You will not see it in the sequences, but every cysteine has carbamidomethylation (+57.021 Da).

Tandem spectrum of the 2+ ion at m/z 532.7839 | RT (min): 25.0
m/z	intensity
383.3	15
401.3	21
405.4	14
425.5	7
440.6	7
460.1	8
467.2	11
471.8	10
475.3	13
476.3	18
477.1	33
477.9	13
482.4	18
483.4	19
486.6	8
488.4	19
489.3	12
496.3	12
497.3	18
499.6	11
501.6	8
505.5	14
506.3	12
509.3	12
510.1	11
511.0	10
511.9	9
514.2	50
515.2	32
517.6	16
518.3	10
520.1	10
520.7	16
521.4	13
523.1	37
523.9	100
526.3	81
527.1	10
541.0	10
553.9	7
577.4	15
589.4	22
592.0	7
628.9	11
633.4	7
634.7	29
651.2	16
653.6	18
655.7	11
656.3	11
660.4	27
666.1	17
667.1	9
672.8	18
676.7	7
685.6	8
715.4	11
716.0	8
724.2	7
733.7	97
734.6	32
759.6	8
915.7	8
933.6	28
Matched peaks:
| m/z | ion |
|---|---|
| 488.4 | y5 |
| 589.4 | y6 |
| 660.4 | y7 |
| 759.6 | y8 |
| 405.4 | b4 |
| 476.3 | b5 |
| 577.4 | b6 |
| 933.6 | b10 |
| 523.9 | precursor-18^2 |
Assignment: AYAVATGDALL
Match confidence: 99%
Modifications: none
Theoretical neutral mass: 1063.5550 Da
Matched intensity: 21%
Bond coverage: 5 of 10
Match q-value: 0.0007
Protein: Galectin-3-binding protein (LGALS3BP, Q08380)
Protein positions: 265-275
Stretches of unproven order: A1-A3, G7-L10

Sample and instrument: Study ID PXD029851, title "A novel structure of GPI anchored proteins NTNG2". The specimen is from Homo sapiens. Peptides were generated by digestion with chymotrypsin. Measurements were performed with LTQ Orbitrap Velos as the instrument. Fragment m/z values are accurate only to about 0.5.